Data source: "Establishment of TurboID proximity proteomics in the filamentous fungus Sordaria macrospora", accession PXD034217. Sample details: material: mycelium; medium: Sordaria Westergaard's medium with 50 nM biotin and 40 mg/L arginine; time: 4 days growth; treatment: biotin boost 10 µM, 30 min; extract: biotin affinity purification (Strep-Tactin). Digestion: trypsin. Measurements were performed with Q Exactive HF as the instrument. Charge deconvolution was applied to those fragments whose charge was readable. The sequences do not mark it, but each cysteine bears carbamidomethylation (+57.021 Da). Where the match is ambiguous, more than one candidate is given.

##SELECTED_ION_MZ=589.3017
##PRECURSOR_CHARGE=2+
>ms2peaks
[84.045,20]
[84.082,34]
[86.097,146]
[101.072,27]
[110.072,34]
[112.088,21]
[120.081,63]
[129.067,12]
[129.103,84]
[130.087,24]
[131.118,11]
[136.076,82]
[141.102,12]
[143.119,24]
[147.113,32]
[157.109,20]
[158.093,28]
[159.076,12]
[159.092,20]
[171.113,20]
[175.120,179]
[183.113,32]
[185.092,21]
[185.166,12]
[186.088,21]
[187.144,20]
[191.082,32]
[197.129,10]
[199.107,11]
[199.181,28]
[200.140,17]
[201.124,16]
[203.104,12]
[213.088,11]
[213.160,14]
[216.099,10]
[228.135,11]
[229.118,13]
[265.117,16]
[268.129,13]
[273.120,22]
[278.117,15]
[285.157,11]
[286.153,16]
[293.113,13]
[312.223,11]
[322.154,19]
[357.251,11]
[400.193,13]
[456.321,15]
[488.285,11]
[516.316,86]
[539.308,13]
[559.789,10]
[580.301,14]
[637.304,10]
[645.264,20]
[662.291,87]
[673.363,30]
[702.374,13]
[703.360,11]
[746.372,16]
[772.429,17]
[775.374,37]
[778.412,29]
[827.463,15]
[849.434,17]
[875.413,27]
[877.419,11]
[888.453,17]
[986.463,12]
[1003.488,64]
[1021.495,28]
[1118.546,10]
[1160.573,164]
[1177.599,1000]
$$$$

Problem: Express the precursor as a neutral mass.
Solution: 1176.589 Da, obtained as 2 × (m/z − 1.00728).

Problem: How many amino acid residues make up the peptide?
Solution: 9 residues in total.

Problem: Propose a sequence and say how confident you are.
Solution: RNEFDLIDR
P(correct): 99%

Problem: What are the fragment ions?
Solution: 1177.599 precursor, 175.120 y1, 86.097 immonium L/I, 662.291 b5, 516.316 y4, 1003.488 b8, 120.081 immonium F, 775.374 b6, 778.412 y6, 158.093 y1-NH3, 1021.495 y8, 273.120 y2-NH3, 112.088 immonium R-NH3, 157.109 y1-H2O, 84.045 immonium E-H2O, 645.264 b5-NH3, 888.453 b7, 580.301 precursor-H2O^2+, 400.193 b3, 986.463 b8-NH3

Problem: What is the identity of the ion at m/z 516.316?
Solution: The signal at m/z 516.316 corresponds to y4, namely the last 4 residues (LIDR), charge 1+.

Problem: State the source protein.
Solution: arginyltransferase (SMACR_12593, A0A8S8ZGI7), residues 138 to 146.